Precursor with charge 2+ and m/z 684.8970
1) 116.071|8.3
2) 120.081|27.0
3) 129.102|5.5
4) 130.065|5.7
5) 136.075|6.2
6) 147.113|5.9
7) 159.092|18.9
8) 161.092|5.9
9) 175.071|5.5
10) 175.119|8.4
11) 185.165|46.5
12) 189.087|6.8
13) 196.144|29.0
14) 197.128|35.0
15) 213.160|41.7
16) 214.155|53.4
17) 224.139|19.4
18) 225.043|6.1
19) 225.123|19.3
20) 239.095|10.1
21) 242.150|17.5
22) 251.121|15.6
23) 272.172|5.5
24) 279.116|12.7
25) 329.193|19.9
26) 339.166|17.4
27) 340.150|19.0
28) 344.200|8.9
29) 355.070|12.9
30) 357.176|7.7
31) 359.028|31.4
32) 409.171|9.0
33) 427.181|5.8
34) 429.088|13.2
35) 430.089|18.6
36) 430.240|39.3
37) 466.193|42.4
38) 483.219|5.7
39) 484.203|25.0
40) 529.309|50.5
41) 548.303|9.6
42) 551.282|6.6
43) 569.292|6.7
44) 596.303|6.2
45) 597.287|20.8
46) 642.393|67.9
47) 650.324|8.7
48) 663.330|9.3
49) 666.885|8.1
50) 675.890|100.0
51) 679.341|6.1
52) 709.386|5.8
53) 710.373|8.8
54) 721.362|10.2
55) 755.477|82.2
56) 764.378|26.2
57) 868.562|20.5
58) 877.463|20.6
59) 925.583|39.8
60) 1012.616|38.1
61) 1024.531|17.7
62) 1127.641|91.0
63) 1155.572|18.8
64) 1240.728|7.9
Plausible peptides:
1) QLDSGLLLVTGPR | 0.99
PTMs: none
Mass error: +1.6 ppm
Cleavages seen: 12 of 12
Species: Phaffia rhodozyma
Precursor neutral mass: 1367.779 Da
Residues the ladder does not order: none
Peak annotations: y1 175.119, a2 214.155, b2-H2O 224.139, b2-NH3 225.123, b2 242.150, y2 272.172, y3 329.193, b3-H2O 339.166, b3-NH3 340.150, b3 357.176, b4-NH3 427.181, y4 430.240, b5-H2O 483.219, b5-NH3 484.203, y5 529.309, b6-H2O 596.303, b6-NH3 597.287, y6 642.393, p-H2O²⁺ 675.890, b7-H2O 709.386, b7-NH3 710.373, y7 755.477, y8 868.562, y9 925.583, y10 1012.616, y11 1127.641, y12 1240.728
Apparently also in the isolation window: LVMFLTDSSNIK/2 at m/z 684.37, with y1 147.113, b2 213.160, b3 344.200, y5 548.303, y6 663.330, y7 764.378, y8 877.463, y9 1024.531, y10 1155.572

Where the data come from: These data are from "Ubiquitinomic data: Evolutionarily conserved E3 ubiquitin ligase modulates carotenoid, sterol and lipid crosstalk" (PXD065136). The analysed material came from Phaffia rhodozyma. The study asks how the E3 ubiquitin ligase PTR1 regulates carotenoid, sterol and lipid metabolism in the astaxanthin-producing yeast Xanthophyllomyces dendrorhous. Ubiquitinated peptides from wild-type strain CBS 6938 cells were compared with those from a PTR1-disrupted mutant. Sample details: strain: CBS 6938; genotype: wild type; material: cells; time: 12 h culture; extract: K-ε-GG ubiquitin remnant peptide enrichment. Protein digestion was performed with trypsin. Acquisition: HCD on Q Exactive HF-X.